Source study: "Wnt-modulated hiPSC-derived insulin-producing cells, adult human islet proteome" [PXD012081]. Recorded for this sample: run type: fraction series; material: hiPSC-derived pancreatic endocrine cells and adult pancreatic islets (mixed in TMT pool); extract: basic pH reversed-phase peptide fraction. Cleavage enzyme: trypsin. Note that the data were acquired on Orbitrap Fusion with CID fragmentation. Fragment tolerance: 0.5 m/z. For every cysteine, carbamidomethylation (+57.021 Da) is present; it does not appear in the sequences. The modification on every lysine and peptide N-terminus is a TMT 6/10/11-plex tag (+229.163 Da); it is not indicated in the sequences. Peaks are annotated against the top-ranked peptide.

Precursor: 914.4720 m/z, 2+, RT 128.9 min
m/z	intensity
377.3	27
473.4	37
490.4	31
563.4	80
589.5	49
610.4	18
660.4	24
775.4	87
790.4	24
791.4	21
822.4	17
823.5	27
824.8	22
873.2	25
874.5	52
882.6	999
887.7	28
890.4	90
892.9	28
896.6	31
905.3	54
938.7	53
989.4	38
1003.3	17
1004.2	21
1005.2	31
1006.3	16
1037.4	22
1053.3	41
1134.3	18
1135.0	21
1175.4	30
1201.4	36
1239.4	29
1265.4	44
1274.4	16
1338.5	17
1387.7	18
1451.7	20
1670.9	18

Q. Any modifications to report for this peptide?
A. Yes, as follows: oxidation on M8.

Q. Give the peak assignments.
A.
890.4: b6
775.4: b5
563.4: y5
905.3: precursor-H2O^2
589.5: b3
1265.4: b9
1053.3: y9
490.4: b2
1239.4: y11
377.3: b1

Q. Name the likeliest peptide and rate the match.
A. FLVADDIM[Oxidation]DSSLTR
Chance of being right: 0.99

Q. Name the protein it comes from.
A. Farnesyl pyrophosphate synthase (FDPS, P14324), residues 165 to 178.

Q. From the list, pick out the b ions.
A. b1, b2, b3, b5, b6 and b9.

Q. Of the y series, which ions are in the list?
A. y5, y9 and y11.

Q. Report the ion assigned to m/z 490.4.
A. Peak m/z 490.4 -> b2: the first 2 residues (FL), charge 1+.